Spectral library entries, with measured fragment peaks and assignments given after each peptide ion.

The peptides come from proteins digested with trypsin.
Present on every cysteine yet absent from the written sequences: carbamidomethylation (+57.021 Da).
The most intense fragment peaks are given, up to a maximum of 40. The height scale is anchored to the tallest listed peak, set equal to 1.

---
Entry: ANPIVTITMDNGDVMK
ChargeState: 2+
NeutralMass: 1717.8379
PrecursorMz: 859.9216
msms:
  281.121: 0.04
  283.137: 0.10  # b3+
  310.205: 0.17
  312.188: 0.04
  368.224: 0.12  # a4+
  379.190: 0.10  # b4-NH3+
  396.218: 0.14  # b4+
  411.257: 0.05  # int PIVT
  413.264: 0.06
  424.250: 0.06  # int NPIV
  450.268: 0.05
  467.296: 0.06  # a5+
  468.293: 0.05
  478.253: 0.07
  495.289: 0.19  # b5+
  506.325: 0.04
  549.261: 0.05  # y5+
  578.325: 0.14  # b6-H2O+
  579.304: 0.07  # b6-NH3+
  596.335: 0.08  # b6+
  600.338: 0.06
  616.785: 0.04
  663.307: 0.04  # y6+
  691.413: 0.15  # b7-H2O+
  692.407: 0.19
  709.420: 0.13  # b7+
  758.372: 0.06  # y14-H2O++
  778.332: 0.22  # y7+
  802.313: 0.04
  850.872: 0.06
  909.377: 0.08  # y8+
  911.372: 0.04
  1010.426: 0.41  # y9+
  1123.502: 0.05  # y10+
  1224.564: 0.15
  1323.618: 0.08  # y12+
  1533.759: 1.00  # y14+
  1701.826: 0.09
  1716.845: 0.49
  1720.744: 0.16
Estimated confidence: very high, 99%